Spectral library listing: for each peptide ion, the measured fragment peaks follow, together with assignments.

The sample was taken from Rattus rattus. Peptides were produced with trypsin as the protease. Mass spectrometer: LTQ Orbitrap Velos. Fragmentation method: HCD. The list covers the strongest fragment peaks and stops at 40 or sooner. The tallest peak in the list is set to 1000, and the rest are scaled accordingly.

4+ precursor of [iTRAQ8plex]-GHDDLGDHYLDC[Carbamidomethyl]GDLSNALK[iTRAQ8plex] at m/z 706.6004
451.315 ... 1000 [y1]
445.120 ... 696
564.399 ... 523 [y2]
937.898 ... 477 [b14^2+]
576.271 ... 423 [b8^2+]
201.184 ... 332
452.278 ... 308
219.194 ... 293
1014.477 ... 281 [b7]
771.858 ... 274 [b11^2+]
562.274 ... 234
110.071 ... 206 [imm H]
657.802 ... 200 [b9^2+]
551.346 ... 190
203.184 ... 183
729.344 ... 183 [b4]
136.076 ... 171 [imm Y]
221.194 ... 165
365.176 ... 160 [b4^2+]
305.210 ... 156 [intact tag]
625.600 ... 154 [b14^3+]
643.806 ... 135
635.436 ... 135 [y3]
761.393 ... 121
362.231 ... 118 [b1]
714.346 ... 117 [b10^2+]
662.360 ... 111
429.089 ... 109
507.740 ... 108 [b7^2+]
205.190 ... 103
614.317 ... 102 [b3]
213.087 ... 100
143.101 ... 99
145.104 ... 96
620.366 ... 94
147.110 ... 91
497.782 ... 88
333.086 ... 88 [internal-DC[Carbamidomethyl]G]
133.043 ... 87 [imm C(cam)]
175.119 ... 86
Match confidence: near certain, 99%

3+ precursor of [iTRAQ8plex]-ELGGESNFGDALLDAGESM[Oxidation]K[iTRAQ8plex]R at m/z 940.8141
434.252 ... 1000 [b1]
919.479 ... 480 [parent-CH4SO^3+]
517.796 ... 469 [y7-CH4SO^2+]
547.335 ... 439 [b2]
991.495 ... 394 [b7]
201.184 ... 373
790.422 ... 344 [b5]
1034.586 ... 281 [y7-CH4SO]
569.785 ... 253
1149.611 ... 248 [y8-CH4SO]
549.795 ... 236 [y7^2+]
203.184 ... 216
604.357 ... 207 [b3]
219.194 ... 199
445.120 ... 198
723.913 ... 186 [y11-CH4SO^2+]
963.550 ... 172 [y6-CH4SO]
175.119 ... 164 [y1]
661.378 ... 132 [b4]
777.484 ... 132 [y4-CH4SO]
877.460 ... 126 [b6]
320.124 ... 121 [internal-FGD]
332.722 ... 120
205.190 ... 113
221.194 ... 111
147.109 ... 104
1262.700 ... 99 [y9-CH4SO]
141.094 ... 98
755.911 ... 98 [y11^2+]
145.105 ... 97
913.807 ... 91
647.295 ... 90
143.101 ... 88
389.246 ... 87
1138.563 ... 87 [b8]
1226.612 ... 87
1098.588 ... 86 [y7]
1213.609 ... 86 [y8]
631.852 ... 83
406.257 ... 81 [a1]
Match confidence: near certain, 99%

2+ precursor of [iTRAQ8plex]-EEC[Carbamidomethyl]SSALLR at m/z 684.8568
175.119 ... 1000 [y1]
445.120 ... 545
133.043 ... 446 [imm C(cam)]
434.252 ... 417 [b1]
201.184 ... 401
445.247 ... 399
158.092 ... 333 [y1-NH3]
203.184 ... 256
563.295 ... 220 [b2]
271.177 ... 215 [y2-NH3]
156.113 ... 204
444.906 ... 182
159.104 ... 174
317.092 ... 173 [internal-C[Carbamidomethyl]SS-H2O]
401.112 ... 173
228.097 ... 153 [internal-SSA-H2O]
163.111 ... 153
102.055 ... 151 [imm E]
161.111 ... 149
345.112 ... 147
272.070 ... 137
241.082 ... 137
157.061 ... 131
199.181 ... 124
112.087 ... 115 [imm R-NH3]
141.094 ... 114
205.190 ... 114
129.066 ... 113
145.101 ... 112
136.076 ... 107
288.203 ... 106 [y2]
143.100 ... 106
139.087 ... 97
248.070 ... 92
410.114 ... 90
246.108 ... 87 [internal-SSA]
335.102 ... 85 [internal-C[Carbamidomethyl]SS]
130.098 ... 85
379.125 ... 83
388.128 ... 82
Match confidence: near certain, 99%